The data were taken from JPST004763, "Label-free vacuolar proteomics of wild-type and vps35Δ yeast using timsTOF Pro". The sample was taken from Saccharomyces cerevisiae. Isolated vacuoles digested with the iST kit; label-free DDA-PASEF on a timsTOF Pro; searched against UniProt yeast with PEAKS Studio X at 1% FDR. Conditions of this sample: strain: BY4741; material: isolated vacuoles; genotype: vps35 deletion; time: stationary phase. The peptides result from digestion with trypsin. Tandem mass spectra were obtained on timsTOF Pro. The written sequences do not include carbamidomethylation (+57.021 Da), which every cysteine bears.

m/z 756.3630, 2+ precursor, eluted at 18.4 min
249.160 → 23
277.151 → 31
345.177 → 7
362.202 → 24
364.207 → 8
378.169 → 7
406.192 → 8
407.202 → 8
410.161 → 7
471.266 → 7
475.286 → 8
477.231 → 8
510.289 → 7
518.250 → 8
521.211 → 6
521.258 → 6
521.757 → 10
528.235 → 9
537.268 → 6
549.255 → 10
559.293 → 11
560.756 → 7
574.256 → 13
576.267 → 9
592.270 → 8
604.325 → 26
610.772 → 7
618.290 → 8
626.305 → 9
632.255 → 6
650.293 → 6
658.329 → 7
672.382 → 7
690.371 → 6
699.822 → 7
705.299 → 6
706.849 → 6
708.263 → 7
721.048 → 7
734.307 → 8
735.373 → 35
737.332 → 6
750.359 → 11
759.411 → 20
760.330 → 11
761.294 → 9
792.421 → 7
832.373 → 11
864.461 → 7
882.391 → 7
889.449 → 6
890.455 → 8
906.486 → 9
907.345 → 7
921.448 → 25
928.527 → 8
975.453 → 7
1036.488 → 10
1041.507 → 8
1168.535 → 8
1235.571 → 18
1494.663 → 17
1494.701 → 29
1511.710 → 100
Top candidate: LYEANWMELSQK - 99%
PTMs: none | Theoretical neutral mass: 1510.7126 Da | Error: -0.8 ppm | Matched intensity: 47% | Organism: Saccharomyces cerevisiae | Precursor neutral mass: 1510.711 Da | Residues whose order the peaks leave open: S10-K12
What each peak is: 362.202 (y3) | 475.286 (y4) | 604.325 (y5) | 735.373 (y6) | 921.448 (y7) | 518.250 (y8++) | 1235.571 (y10) | 618.290 (y10++) | 699.822 (y11++) | 277.151 (b2) | 406.192 (b3) | 477.231 (b4) | 345.177 (y3-NH3) | 574.256 (b5-NH3) | 760.330 (b6-NH3) | 249.160 (a2) | 1511.710 (prec)